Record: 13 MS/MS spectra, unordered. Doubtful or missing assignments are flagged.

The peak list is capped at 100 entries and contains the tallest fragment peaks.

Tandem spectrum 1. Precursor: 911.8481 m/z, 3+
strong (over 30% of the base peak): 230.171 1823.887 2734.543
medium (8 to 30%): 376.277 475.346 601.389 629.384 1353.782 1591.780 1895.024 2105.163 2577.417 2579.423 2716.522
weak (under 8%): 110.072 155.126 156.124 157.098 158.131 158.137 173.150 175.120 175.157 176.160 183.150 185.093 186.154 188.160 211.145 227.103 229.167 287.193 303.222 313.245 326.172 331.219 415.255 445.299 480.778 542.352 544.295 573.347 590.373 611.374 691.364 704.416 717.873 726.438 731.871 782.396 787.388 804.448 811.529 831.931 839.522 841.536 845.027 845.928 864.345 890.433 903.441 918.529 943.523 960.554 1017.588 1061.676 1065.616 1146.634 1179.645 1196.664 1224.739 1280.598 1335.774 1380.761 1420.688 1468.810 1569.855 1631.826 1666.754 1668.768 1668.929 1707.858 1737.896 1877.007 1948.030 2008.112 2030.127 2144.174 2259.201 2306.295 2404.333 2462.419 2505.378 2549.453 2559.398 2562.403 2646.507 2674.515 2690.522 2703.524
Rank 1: SPSK(tmt)PLPEVTDEYK(tmt)NDVK(tmt)
Chance of being right: 0.99
Elemental formula: C114[13C]12H204N25[15N]3O38
Bonds covered: 16 of 17
Protein match: Lupus La protein (SSB, P05455)
Species: Homo sapiens
Precursor neutral mass: 2732.522 Da
Assignments: 157.098 [a2] | 185.093 [b2] | 230.171 [whole tag] | 326.172 [int PEV] | 376.277 [y1] | 475.346 [y2] | 542.352 [int PSK(tmt)] | 573.347 [y3-NH3] | 590.373 [y3] | 601.389 [a4] | 611.374 [b4-H2O] | 629.384 [b4] | 704.416 [y4] | 726.438 [b5] | 811.529 [a6] | 839.522 [b6] | 1061.676 [y5] | 1065.616 [b8] | 1179.645 [b17^2] | 1224.739 [y6] | 1335.774 [y7-H2O] | 1353.782 [y7] | 1380.761 [b11] | 1468.810 [y8] | 1569.855 [y9] | 1668.929 [y10] | 1877.007 [y12-H2O] | 1895.024 [y12] | 2008.112 [y13] | 2030.127 [b14] | 2105.163 [y14] | 2144.174 [b15] | 2259.201 [b16] | 2462.419 [y15] | 2549.453 [y16] | 2646.507 [y17]

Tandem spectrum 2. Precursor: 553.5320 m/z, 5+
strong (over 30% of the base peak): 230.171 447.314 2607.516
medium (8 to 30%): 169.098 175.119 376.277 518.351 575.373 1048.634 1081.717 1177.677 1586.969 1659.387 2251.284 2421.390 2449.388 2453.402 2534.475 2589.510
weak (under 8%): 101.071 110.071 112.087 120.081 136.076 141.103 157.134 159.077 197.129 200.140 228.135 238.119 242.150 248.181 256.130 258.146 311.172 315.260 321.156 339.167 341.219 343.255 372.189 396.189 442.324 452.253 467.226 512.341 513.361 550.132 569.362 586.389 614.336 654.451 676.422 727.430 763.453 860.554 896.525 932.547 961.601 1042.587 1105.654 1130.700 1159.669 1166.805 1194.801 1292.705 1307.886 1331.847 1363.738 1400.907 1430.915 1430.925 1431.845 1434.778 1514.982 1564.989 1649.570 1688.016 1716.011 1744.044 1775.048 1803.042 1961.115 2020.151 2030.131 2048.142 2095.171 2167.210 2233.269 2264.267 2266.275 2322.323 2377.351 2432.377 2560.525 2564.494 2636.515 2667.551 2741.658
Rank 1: none found
Precursor neutral mass: 2762.624 Da

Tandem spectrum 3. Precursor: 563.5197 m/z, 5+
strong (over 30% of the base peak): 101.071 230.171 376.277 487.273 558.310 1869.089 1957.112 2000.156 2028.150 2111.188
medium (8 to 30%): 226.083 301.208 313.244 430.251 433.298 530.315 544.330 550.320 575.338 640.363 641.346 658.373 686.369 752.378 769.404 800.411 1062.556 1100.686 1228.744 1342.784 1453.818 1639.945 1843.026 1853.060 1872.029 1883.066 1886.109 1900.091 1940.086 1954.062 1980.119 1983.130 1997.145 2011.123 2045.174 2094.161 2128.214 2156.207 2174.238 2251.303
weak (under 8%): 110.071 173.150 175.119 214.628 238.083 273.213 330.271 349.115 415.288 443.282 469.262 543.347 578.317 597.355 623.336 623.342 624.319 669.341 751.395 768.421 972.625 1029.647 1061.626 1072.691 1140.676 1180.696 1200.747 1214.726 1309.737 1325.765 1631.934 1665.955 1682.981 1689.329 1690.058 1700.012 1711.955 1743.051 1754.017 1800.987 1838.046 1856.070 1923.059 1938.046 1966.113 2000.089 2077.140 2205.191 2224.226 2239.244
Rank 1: (tmt)-AEGAQNQGK(tmt)K(tmt)AEGAQN(-nh3)QGK(tmt)
Chance of being right: 0.70
Close rivals: anything else 0.30
Precursor neutral mass: 2812.562 Da
Assignments: 101.071 [imm. Q] | 226.083 [int QN(-nh3)] | 230.171 [whole tag] | 273.213 [a1] | 301.208 [b1] | 376.277 [y1] | 415.288 [y2-H2O] | 430.251 [b2] | 433.298 [y2] | 469.262 [b3-H2O] | 487.273 [b3] | 530.315 [a4] | 543.347 [y3-H2O] | 544.330 [y3-NH3] | 558.310 [b4] | 640.363 [y4-H2O] | 641.346 [y4-NH3] | 658.373 [y4] | 669.341 [b5-NH3] | 686.369 [b5] | 769.404 [y5-NH3] | 800.411 [b6] | 1453.818 [y10-H2O] | 1682.981 [b10-NH3] | 1700.012 [b10] | 1754.017 [b11-NH3] | 1869.089 [y12-NH3] | 1883.066 [b12-NH3] | 1886.109 [y12] | 1900.091 [b12] | 1940.086 [b13-NH3] | 1957.112 [b13] | 1997.145 [y13-NH3] | 2000.156 [a14] | 2011.123 [b14-NH3] | 2028.150 [b14] | 2111.188 [y14-NH3] | 2128.214 [y14] | 2156.207 [b15] | 2239.244 [y15-NH3]

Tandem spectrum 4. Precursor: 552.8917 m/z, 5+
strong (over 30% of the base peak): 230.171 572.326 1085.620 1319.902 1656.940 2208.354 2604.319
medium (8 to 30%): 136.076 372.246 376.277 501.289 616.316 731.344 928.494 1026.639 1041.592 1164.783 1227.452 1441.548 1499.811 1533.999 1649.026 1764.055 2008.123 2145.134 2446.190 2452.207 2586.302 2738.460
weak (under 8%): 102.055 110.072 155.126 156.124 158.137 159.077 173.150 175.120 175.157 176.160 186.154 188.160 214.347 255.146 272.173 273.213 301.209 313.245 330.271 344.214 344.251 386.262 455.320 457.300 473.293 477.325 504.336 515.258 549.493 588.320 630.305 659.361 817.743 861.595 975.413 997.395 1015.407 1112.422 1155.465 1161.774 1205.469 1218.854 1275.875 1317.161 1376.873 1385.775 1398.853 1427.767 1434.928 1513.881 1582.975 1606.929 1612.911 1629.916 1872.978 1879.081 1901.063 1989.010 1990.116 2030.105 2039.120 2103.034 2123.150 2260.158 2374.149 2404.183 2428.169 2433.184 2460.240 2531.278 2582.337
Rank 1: (tmt)-AAEDDEDDDVDTK(tmt)K(tmt)QK(tmt) and a sodium ion in place of a proton (+21.982 Da), position not fixed by the fragments
Chance of being right: 0.90
Protein match: Prothymosin alpha (PTMA, P06454)
Species: Homo sapiens
Precursor neutral mass: 2759.422 Da
Assignments: 102.055 [imm. E] | 230.171 [whole tag] | 273.213 [a1] | 301.209 [b1] | 344.251 [a2] | 372.246 [b2] | 376.277 [y1] | 473.293 [a3] | 501.289 [b3] | 504.336 [y2] | 549.493 [precursor-NH3^5] | 588.320 [a4] | 616.316 [b4] | 731.344 [b5] | 861.595 [y3] | 997.395 [b7] | 1112.422 [b8] | 1218.854 [y4] | 1227.452 [b9] | 1319.902 [y5] | 1434.928 [y6] | 1441.548 [b11] | 1533.999 [y7] | 1649.026 [y8] | 1764.055 [y9] | 1901.063 [y10] | 2030.105 [y11] | 2145.134 [y12] | 2260.158 [y13] | 2460.240 [y15]

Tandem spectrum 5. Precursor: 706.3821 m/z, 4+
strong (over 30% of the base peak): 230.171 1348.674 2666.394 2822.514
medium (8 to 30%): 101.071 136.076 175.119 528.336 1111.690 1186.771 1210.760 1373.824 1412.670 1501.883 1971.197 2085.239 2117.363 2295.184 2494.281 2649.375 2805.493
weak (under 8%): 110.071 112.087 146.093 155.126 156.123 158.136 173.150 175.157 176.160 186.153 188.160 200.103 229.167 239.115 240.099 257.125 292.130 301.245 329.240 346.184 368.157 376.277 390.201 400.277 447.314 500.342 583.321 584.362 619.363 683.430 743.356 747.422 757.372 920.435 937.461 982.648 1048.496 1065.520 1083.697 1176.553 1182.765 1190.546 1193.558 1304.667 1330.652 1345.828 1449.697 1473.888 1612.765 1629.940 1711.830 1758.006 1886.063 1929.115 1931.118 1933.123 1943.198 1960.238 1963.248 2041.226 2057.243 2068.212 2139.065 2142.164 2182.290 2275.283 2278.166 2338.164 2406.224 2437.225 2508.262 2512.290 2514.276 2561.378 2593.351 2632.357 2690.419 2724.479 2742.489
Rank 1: (tmt)-VAQPK(tmt)EVYQQQQYGSGGR(me)GNR
Chance of being right: 0.80
Close rivals: anything else 0.20
Precursor neutral mass: 2821.499 Da
Assignments: 101.071 [imm. Q] | 112.087 [imm. R-NH3] | 136.076 [imm. Y] | 175.119 [y1] | 230.171 [whole tag] | 301.245 [a1] | 329.240 [b1] | 346.184 [y3] | 400.277 [b2] | 500.342 [a3] | 528.336 [b3] | 584.362 [int PK(tmt)E] | 683.430 [int PK(tmt)EV] | 757.372 [y8-NH3] | 920.435 [y9-NH3] | 937.461 [y9] | 982.648 [b5] | 1048.496 [y10-NH3] | 1065.520 [y10] | 1083.697 [a6] | 1111.690 [b6] | 1176.553 [y11-NH3] | 1182.765 [a7] | 1210.760 [b7] | 1345.828 [a8] | 1373.824 [b8] | 1449.697 [y13] | 1473.888 [a9] | 1501.883 [b9] | 1612.765 [y14] | 1629.940 [b10] | 1711.830 [y15] | 1758.006 [b11] | 1886.063 [b12] | 2278.166 [y18-NH3] | 2295.184 [y18] | 2406.224 [y19-NH3] | 2494.281 [y20] | 2822.514 [precursor]

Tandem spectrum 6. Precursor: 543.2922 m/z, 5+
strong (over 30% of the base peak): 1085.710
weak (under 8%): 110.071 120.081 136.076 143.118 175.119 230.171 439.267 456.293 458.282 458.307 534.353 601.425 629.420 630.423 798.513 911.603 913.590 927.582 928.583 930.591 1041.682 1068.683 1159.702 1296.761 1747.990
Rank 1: (tmt)-LN(deam)FSHGTHEYHAETIK(tmt)NVR
Chance of being right: 0.55
Close rivals: anything else 0.45
Precursor neutral mass: 2711.425 Da
Assignments: 110.071 [imm. H] | 120.081 [imm. F] | 136.076 [imm. Y] | 175.119 [y1] | 230.171 [whole tag] | 458.282 [b2] | 1159.702 [y8] | 1296.761 [y9]

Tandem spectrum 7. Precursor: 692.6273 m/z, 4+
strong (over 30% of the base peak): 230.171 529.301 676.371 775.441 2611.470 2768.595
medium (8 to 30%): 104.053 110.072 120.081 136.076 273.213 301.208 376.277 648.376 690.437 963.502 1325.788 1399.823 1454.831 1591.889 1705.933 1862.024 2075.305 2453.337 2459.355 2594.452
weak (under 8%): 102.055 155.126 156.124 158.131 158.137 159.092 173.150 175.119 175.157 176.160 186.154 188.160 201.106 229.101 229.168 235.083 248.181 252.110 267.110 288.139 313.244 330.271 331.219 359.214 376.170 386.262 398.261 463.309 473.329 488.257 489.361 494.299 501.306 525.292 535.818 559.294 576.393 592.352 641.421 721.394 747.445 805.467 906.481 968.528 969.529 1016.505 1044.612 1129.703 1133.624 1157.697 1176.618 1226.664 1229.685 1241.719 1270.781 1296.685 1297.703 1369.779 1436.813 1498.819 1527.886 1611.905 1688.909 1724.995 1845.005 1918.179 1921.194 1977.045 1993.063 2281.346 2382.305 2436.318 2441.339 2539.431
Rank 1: (tmt)-APMFVMGVNHEK(tmt)YDNSLK(tmt)
Chance of being right: 0.99
Elemental formula: C116[13C]12H202N27[15N]3O33S2
Bonds covered: 17 of 17
Protein match: Glyceraldehyde-3-phosphate dehydrogenase (GAPDH, P04406)
Species: Homo sapiens
Precursor neutral mass: 2766.480 Da
Peptide ends: one end was not made by the enzyme
Assignments: 102.055 [imm. E] | 104.053 [imm. M] | 110.072 [imm. H] | 120.081 [imm. F] | 136.076 [imm. Y] | 201.106 [int PM-CO] | 229.101 [int PM] | 230.171 [whole tag] | 252.110 [int NH] | 267.110 [int HE] | 273.213 [a1] | 288.139 [int VMG] | 301.208 [b1] | 376.170 [int PMF] | 376.277 [y1] | 398.261 [b2] | 489.361 [y2] | 501.306 [a3] | 529.301 [b3] | 576.393 [y3] | 648.376 [a4] | 676.371 [b4] | 690.437 [y4] | 747.445 [a5] | 775.441 [b5] | 805.467 [y5] | 906.481 [b6] | 963.502 [b7] | 968.528 [y6] | 969.529 [y6+i] | 1176.618 [b9] | 1325.788 [y7] | 1436.813 [y8-H2O] | 1454.831 [y8] | 1591.889 [y9] | 1688.909 [y10-NH3] | 1705.933 [y10] | 1845.005 [y12-NH3] | 1862.024 [y12] | 1993.063 [y13]

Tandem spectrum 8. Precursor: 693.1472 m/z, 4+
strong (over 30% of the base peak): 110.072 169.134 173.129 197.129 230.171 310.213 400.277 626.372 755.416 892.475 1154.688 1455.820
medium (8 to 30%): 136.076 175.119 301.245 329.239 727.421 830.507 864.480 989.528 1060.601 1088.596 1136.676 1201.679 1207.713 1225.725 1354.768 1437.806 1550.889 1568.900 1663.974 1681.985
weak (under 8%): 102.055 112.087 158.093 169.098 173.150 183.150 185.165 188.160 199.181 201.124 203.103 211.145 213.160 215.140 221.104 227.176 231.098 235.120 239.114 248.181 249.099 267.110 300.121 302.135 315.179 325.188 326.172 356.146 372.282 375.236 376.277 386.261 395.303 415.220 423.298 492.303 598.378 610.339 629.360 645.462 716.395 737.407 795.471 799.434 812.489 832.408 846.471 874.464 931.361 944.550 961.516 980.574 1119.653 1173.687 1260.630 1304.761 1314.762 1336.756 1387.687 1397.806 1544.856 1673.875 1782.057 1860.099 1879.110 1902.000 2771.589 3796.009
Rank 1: (tmt)-VAPEEHPVLLTEAPLNP(ox)K(tmt)ANR
Chance of being right: 0.70
Close rivals: anything else 0.30
Precursor neutral mass: 2768.560 Da
Assignments: 102.055 [imm. E] | 110.072 [imm. H] | 112.087 [imm. R-NH3] | 158.093 [y1-NH3] | 169.098 [int AP] | 169.134 [int PV-CO] | 175.119 [y1] | 183.150 [int PL-CO] | 185.165 [int VL-CO] | 197.129 [int PV] | 199.181 [int LL-CO] | 203.103 [int TE-CO] | 211.145 [int PL] | 213.160 [int VL] | 215.140 [int LT] | 227.176 [int LL] | 230.171 [whole tag] | 231.098 [int TE] | 235.120 [int HP] | 239.114 [int EH-CO] | 249.099 [int EH-H2O] | 267.110 [int EH] | 301.245 [a1] | 302.135 [int TEA] | 310.213 [int PVL] | 325.188 [int PLN] | 329.239 [b1] | 356.146 [int PEE] | 372.282 [a2] | 400.277 [b2] | 415.220 [int LTEA] | 423.298 [int PVLL] | 598.378 [a4] | 626.372 [b4] | 727.421 [a5] | 737.407 [b5-H2O] | 755.416 [b5] | 830.507 [y5] | 864.480 [a6] | 874.464 [b6-H2O] | 892.475 [b6] | 944.550 [y6] | 989.528 [b7] | 1060.601 [a8] | 1088.596 [b8] | 1154.688 [y8] | 1173.687 [a9] | 1201.679 [b9] | 1225.725 [y9] | 1314.762 [b10] | 1336.756 [y10-H2O] | 1354.768 [y10] | 1397.806 [b11-H2O] | 1437.806 [y11-H2O] | 1455.820 [y11] | 1544.856 [b12] | 1550.889 [y12-H2O] | 1568.900 [y12] | 1663.974 [y13-H2O] | 1681.985 [y13] | 1860.099 [y15-H2O]

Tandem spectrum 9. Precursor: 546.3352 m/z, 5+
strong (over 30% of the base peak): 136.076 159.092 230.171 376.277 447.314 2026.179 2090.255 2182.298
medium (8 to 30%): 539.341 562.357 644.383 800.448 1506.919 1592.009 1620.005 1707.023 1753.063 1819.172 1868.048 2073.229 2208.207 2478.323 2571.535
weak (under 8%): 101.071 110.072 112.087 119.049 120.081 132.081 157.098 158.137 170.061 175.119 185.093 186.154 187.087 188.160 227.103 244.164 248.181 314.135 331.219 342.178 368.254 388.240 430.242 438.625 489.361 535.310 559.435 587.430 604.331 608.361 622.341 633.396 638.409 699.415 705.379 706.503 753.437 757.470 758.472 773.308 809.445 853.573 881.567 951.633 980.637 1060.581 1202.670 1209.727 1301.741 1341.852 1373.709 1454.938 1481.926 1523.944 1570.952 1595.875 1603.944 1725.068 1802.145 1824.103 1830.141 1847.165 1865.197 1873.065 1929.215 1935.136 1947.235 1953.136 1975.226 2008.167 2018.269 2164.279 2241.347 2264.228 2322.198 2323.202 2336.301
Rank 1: (tmt)-TRPTDK(tmt)PLRLPLQDVYK(tmt)
Chance of being right: 0.99
Elemental formula: C116[13C]12H214N29[15N]3O32
Bonds covered: 10 of 16
Precursor neutral mass: 2726.640 Da
Peptide ends: one end was not made by the enzyme
Assignments: 101.071 [imm. Q] | 112.087 [imm. R-NH3] | 136.076 [imm. Y] | 230.171 [whole tag] | 244.164 [b2^2] | 314.135 [int PTD] | 331.219 [b1] | 376.277 [y1] | 539.341 [y2] | 638.409 [y3] | 753.437 [y4] | 800.448 [b5] | 1506.919 [b9-NH3] | 1523.944 [b9] | 1570.952 [y11] | 1620.005 [b10-NH3] | 1819.172 [a12] | 1830.141 [b12-NH3] | 1847.165 [b12] | 1947.235 [a13] | 1975.226 [b13] | 2073.229 [b14-NH3] | 2090.255 [b14] | 2241.347 [y15]

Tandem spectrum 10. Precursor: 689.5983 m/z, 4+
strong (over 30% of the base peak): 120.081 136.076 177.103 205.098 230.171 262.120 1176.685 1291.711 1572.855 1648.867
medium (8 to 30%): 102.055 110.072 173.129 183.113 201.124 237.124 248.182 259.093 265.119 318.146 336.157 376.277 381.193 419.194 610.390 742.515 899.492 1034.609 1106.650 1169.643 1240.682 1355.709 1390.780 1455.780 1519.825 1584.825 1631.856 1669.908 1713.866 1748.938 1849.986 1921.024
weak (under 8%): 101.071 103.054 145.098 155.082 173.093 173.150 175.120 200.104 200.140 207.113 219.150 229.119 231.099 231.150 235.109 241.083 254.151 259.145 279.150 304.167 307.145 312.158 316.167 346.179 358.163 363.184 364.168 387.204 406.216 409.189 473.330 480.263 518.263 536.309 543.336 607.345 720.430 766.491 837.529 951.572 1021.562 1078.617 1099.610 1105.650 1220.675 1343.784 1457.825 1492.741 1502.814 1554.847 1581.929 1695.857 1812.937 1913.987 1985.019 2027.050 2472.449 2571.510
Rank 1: GFGFVTYATVEEVDAAM(ox)NARPHK(tmt)
Chance of being right: 0.99
Elemental formula: C120[13C]4H188N31[15N]O37S
Bonds covered: 11 of 22
Precursor neutral mass: 2754.364 Da
Assignments: 102.055 [imm. E] | 110.072 [imm. H] | 120.081 [imm. F] | 136.076 [imm. Y] | 177.103 [a2] | 205.098 [b2] | 230.171 [whole tag] | 262.120 [b3] | 304.167 [int GFV] | 318.146 [int TYA-H2O] | 336.157 [int TYA] | 358.163 [int VEE] | 376.277 [y1] | 381.193 [a4] | 409.189 [b4] | 610.390 [y3] | 766.491 [y4] | 837.529 [y5] | 951.572 [y6] | 1034.609 [y7-CH4SO] | 1105.650 [y8-CH4SO] | 1169.643 [y8] | 1176.685 [y9-CH4SO] | 1240.682 [y9] | 1291.711 [y10-CH4SO] | 1355.709 [y10] | 1390.780 [y11-CH4SO] | 1519.825 [y12-CH4SO] | 1648.867 [y13-CH4SO]

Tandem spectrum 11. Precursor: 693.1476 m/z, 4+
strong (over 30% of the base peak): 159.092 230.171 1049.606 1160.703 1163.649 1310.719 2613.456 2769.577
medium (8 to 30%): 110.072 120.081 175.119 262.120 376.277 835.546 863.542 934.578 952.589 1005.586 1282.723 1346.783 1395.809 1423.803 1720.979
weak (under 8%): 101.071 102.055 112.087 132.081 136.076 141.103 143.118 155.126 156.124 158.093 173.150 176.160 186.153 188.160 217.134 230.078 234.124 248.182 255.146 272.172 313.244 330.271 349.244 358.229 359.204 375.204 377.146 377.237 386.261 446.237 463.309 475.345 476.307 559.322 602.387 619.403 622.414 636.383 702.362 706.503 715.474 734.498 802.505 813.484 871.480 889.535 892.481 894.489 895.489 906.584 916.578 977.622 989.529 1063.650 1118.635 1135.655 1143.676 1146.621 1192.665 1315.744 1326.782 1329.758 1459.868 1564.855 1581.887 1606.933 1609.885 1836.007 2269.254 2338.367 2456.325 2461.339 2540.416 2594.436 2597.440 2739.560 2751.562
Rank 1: (tmt)-FK(tmt)EAN(deam)NFLWPFK(tmt)LSSPR
Chance of being right: 0.98
Elemental formula: C124[13C]12H204N27[15N]3O31
Bonds covered: 16 of 16
Protein match: Large ribosomal subunit protein uL30 (RPL7, P18124)
Species: Homo sapiens
Precursor neutral mass: 2768.561 Da
Assignments: 102.055 [imm. E] | 112.087 [imm. R-NH3] | 120.081 [imm. F] | 158.093 [y1-NH3] | 159.092 [imm. W] | 175.119 [y1] | 230.078 [int N(deam)N] | 230.171 [whole tag] | 234.124 [int NF-CO] | 255.146 [y2-NH3] | 262.120 [int NF] | 272.172 [y2] | 349.244 [a1] | 359.204 [y3] | 375.204 [int NFL] | 377.146 [int N(deam)NF] | 377.237 [b1] | 446.237 [y4] | 559.322 [y5] | 602.387 [int PFK(tmt)] | 706.503 [a2] | 715.474 [int PFK(tmt)L] | 734.498 [b2] | 802.505 [int PFK(tmt)LS] | 835.546 [a3] | 863.542 [b3] | 889.535 [int PFK(tmt)LSS] | 906.584 [a4] | 916.578 [y6] | 934.578 [b4] | 1049.606 [b5] | 1063.650 [y7] | 1135.655 [a6] | 1143.676 [y8-NH3] | 1146.621 [b6-NH3] | 1160.703 [y8] | 1163.649 [b6] | 1282.723 [a7] | 1310.719 [b7] | 1329.758 [y9-NH3] | 1346.783 [y9] | 1395.809 [a8] | 1423.803 [b8] | 1459.868 [y10] | 1581.887 [a9] | 1606.933 [y11] | 1609.885 [b9] | 1720.979 [y12] | 1836.007 [y13] | 2769.577 [precursor]

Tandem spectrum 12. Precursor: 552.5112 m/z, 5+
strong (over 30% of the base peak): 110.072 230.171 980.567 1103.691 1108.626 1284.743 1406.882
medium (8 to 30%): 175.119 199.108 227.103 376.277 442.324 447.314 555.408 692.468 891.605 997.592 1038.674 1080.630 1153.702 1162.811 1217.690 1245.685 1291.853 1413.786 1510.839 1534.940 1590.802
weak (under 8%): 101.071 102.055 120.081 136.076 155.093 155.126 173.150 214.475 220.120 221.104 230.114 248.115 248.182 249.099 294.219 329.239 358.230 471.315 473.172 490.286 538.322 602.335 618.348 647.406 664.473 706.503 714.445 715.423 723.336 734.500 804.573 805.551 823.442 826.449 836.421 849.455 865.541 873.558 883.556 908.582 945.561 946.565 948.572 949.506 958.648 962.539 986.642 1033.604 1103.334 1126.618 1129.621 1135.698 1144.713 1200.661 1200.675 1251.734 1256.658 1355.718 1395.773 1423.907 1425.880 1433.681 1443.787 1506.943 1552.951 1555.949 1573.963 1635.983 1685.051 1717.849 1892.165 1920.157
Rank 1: (tmt)-K(tmt)FMDQHPEMDFSK(tmt)AK(tmt) with an M+3 precursor
Chance of being right: 0.99
Elemental formula: C113[13C]16H203N25[15N]4O32S2
Bonds covered: 14 of 14
Protein match: Nuclear migration protein nudC (NUDC, Q9Y266)
Species: Homo sapiens
Precursor neutral mass: 2757.520 Da (M+3 peak)
Assignments: 101.071 [imm. Q] | 102.055 [imm. E] | 110.072 [imm. H] | 120.081 [imm. F] | 199.108 [int PE-CO] | 227.103 [int PE] | 230.171 [whole tag] | 294.219 [b1^2] | 376.277 [y1] | 447.314 [y2] | 473.172 [int PEMD] | 706.503 [a2] | 734.500 [b2] | 804.573 [y3] | 865.541 [b3] | 891.605 [y4] | 980.567 [b4] | 1038.674 [y5] | 1080.630 [a5] | 1108.626 [b5] | 1135.698 [y6-H2O] | 1153.702 [y6] | 1217.690 [a6] | 1245.685 [b6] | 1284.743 [y7] | 1395.773 [y8-H2O] | 1413.786 [y8] | 1510.839 [y9] | 1717.849 [b10]

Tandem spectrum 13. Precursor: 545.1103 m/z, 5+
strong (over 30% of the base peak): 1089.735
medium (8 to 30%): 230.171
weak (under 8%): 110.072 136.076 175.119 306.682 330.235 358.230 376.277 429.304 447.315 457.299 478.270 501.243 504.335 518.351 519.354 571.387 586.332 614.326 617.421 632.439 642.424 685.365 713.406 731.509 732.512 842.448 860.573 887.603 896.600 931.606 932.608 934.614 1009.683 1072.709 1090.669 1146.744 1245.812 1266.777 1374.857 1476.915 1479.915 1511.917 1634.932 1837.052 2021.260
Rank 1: DRTQIALSPNNHEVHIYK(tmt)K(tmt)
Chance of being right: 0.90
Elemental formula: C115[13C]8H199N33[15N]2O34
Bonds covered: 11 of 18
Protein match: Actin-related protein 2/3 complex subunit 1A (ARPC1A, Q92747)
Species: Homo sapiens
Precursor neutral mass: 2720.515 Da
Assignments: 110.072 [imm. H] | 136.076 [imm. Y] | 230.171 [whole tag] | 376.277 [y1] | 501.243 [b4] | 586.332 [a5] | 614.326 [b5] | 685.365 [b6] | 896.600 [y3] | 1009.683 [y4] | 1146.744 [y5] | 1245.812 [y6] | 1374.857 [y7] | 1511.917 [y8] | 1837.052 [y11]

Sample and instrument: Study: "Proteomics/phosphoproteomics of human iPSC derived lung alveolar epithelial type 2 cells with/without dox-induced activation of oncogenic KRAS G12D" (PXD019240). Biological source: Homo sapiens. The proteins had been digested by trypsin. The experiment used Q Exactive HF-X as its mass spectrometer. Charge deconvolution was applied to those fragments whose charge was readable.